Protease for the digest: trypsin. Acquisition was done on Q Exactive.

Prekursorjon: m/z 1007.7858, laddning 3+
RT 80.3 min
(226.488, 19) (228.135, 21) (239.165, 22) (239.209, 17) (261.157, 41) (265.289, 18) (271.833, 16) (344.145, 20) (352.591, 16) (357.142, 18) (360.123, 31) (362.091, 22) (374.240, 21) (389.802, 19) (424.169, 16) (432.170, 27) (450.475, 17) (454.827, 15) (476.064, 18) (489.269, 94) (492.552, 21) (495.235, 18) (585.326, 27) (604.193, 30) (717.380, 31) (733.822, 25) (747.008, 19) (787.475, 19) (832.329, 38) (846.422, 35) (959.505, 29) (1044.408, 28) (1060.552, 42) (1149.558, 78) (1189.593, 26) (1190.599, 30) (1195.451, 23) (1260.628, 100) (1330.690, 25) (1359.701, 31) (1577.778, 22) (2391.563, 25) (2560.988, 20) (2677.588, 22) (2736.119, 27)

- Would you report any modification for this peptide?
  Yes, as follows: oxidation on M2 and oxidation on M10.

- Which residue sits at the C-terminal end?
  Lysine (K)

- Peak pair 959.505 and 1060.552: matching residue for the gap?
  That is a gap of 101.047, so it matches threonine (T) (residue mass 101.048).

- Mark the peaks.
  y_2 +NK: 261.157
y_3 +L: 374.240
y_4 +D: 489.269
y_6 +DI: 717.380
y_7 +E: 846.422
y_8 +I: 959.505
y_9 +T: 1060.552
y_10 +E: 1189.593
y_11 +A: 1260.628
y_12 +V: 1359.701
b_3 +FM(ox)H: 432.170
b_7: 832.329
b_9 +PD: 1044.408
y_5-NH3: 585.326
VQ internal: 228.135
EDV internal: 344.145
PDM(ox) internal: 360.123
PDM(ox)ED internal: 604.193
y_10 M+1: 1190.599

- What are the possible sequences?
  FM(ox)HPESSPDM(ox)EDVQVAETIEDIDLNK
Reliability: 0.99

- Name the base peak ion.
  Ion y_11 is the peak at m/z 1260.628: the last 11 residues (AETIEDIDLNK), charge 1+.

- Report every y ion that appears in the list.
  y2, y3, y4, y6, y7, y8, y9, y10, y11 and y12.

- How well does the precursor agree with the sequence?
  A theoretical m/z of 1007.7828 puts the error at +2.9 ppm.

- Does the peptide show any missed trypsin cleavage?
  No missed sites.